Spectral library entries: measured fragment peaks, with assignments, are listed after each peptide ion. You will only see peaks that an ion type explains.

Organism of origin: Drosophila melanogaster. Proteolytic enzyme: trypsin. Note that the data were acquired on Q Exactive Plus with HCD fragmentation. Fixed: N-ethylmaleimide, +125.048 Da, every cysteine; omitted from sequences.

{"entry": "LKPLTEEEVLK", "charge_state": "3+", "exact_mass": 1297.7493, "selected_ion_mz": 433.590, "moz": [102.055, 129.103, 130.086, 147.113, 242.186, 260.197, 359.265, 488.308, 520.286, 529.295, 584.334, 593.339, 617.351, 728.382, 746.391, 847.443], "rel": [23, 100, 24, 35, 10, 20, 9, 12, 14, 8, 9, 13, 18, 6, 15, 7], "assignment": ["Imm-E", "y1-H2O", "y1-NH3", "y1", "b2", "y2", "y3", "y4", "b9++", "y9++", "y10-H2O++", "y10++", "y5", "y6-H2O", "y6", "y7"]}
P(correct): 99%

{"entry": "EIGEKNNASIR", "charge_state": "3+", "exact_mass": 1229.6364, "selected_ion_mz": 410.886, "moz": [86.097, 87.056, 101.108, 102.056, 112.087, 141.066, 143.118, 158.092, 159.077, 171.113, 173.129, 175.119, 187.071, 201.124, 215.139, 225.124, 243.134, 288.203, 315.167, 375.235, 393.219, 401.731, 429.210, 446.272, 457.249, 457.741, 466.253, 485.758, 486.250, 494.762, 539.284, 543.287, 551.305, 560.316, 653.326, 657.332, 674.358, 767.370, 785.422, 802.453], "rel": [86, 11, 4, 15, 8, 9, 6, 6, 11, 4, 24, 38, 22, 8, 58, 27, 6, 21, 4, 100, 16, 43, 4, 24, 5, 5, 5, 13, 68, 96, 4, 4, 5, 10, 6, 9, 36, 17, 5, 5], "assignment": ["Imm-L/I", "Imm-N", "Imm-K", "a1", "Imm-R-NH3", "internal AS-H2O", "internal IG-CO", "y1-NH3", "internal AS", "internal IG", "internal SI-CO", "y1", "internal GE", "internal SI", "a2", "b2-H2O", "b2", "y2", "internal GEK", "y3", "y7-NH3++", "y7++", "internal GEKN", "y4", "y8-H2O++", "y8-NH3++", "y8++", "y9-H2O++", "y9-NH3++", "y9++", "b5-H2O", "y5-NH3", "y10++", "y5", "b6-H2O", "y6-NH3", "y6", "b7-H2O", "y7-NH3", "y7"]}
P(correct): 99%

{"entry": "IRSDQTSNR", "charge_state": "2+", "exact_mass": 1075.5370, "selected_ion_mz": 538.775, "moz": [86.097, 112.087, 158.093, 175.119, 253.166, 270.192, 272.135, 289.162, 345.141, 351.183, 357.226, 359.168, 472.252, 473.720, 482.235, 529.771, 530.263, 588.273, 600.311, 605.301, 701.357, 720.328, 788.388, 807.358, 902.431, 946.432], "rel": [51, 20, 11, 39, 37, 14, 15, 7, 9, 4, 4, 9, 85, 9, 11, 51, 100, 5, 11, 69, 12, 13, 12, 57, 20, 15], "assignment": ["Imm-L/I", "Imm-R-NH3", "y1-NH3", "y1", "b2-NH3", "b2", "y2-NH3", "y2", "internal DQT", "b6++", "b3", "y3-NH3", "b4", "y8-NH3++", "y8++", "prec-H2O++", "prec-NH3++", "y5-NH3", "b5", "y5", "b6", "y6", "b7", "y7", "b8", "y8-NH3"]}
P(correct): 99%

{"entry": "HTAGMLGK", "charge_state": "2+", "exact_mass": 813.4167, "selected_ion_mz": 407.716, "moz": [74.061, 84.082, 86.097, 101.108, 104.054, 110.072, 129.103, 130.087, 147.113, 186.124, 187.108, 204.135, 239.114, 317.219, 398.711, 498.215, 576.320, 611.297, 677.366], "rel": [5, 63, 43, 4, 2, 100, 68, 14, 58, 5, 2, 13, 10, 3, 32, 4, 7, 3, 5], "assignment": ["Imm-T", "Imm-K-NH3", "Imm-L/I", "Imm-K", "Imm-M", "Imm-H", "y1-H2O", "y1-NH3", "y1", "y2-H2O", "y2-NH3", "y2", "b2", "y3", "prec-H2O++", "b5", "y6", "b6", "y7"]}
P(correct): 98%